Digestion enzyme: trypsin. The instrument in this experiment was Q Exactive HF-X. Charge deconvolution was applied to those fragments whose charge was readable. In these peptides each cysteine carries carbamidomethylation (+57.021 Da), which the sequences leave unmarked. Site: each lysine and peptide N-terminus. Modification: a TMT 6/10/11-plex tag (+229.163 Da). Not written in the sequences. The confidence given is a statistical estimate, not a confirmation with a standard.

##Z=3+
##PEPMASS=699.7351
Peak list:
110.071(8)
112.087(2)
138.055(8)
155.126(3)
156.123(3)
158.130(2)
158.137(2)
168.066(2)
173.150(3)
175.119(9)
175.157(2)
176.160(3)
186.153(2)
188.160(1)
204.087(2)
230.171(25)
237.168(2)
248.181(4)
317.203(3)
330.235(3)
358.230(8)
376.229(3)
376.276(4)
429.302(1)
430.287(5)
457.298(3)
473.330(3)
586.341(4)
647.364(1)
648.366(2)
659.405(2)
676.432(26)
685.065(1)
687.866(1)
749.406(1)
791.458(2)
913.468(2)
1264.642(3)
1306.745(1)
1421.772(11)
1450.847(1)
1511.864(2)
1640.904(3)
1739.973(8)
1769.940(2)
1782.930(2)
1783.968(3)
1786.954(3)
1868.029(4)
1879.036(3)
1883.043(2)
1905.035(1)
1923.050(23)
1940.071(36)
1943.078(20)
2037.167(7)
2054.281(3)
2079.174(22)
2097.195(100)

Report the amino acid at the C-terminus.
Arginine, i.e. R.

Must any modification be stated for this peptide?
No, nothing to report.

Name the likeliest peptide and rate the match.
{"QVEYAKEDGSKR": 0.99}

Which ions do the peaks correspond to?
175.119 → y(1)
676.432 → y(4)
791.458 → y(5)
1511.864 → y(9)
1640.904 → y(10)
1739.973 → y(11)
358.230 → b(1)
457.298 → b(2)
586.341 → b(3)
749.406 → b(4)
1306.745 → b(7)
1421.772 → b(8)
659.405 → y(4)-NH3
330.235 → a(1)
429.302 → a(2)
2097.195 → parent
112.087 → imm. R-NH3
230.171 → intact tag

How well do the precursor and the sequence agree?
The calculated m/z equals 699.7351; accordingly, the error equals 0.0 ppm.

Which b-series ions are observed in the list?
b1, b2, b3, b4, b7 and b8.

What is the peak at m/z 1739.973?
Ion y(11) is the peak at m/z 1739.973: the last 11 residues (VEYAKEDGSKR), charge 1+.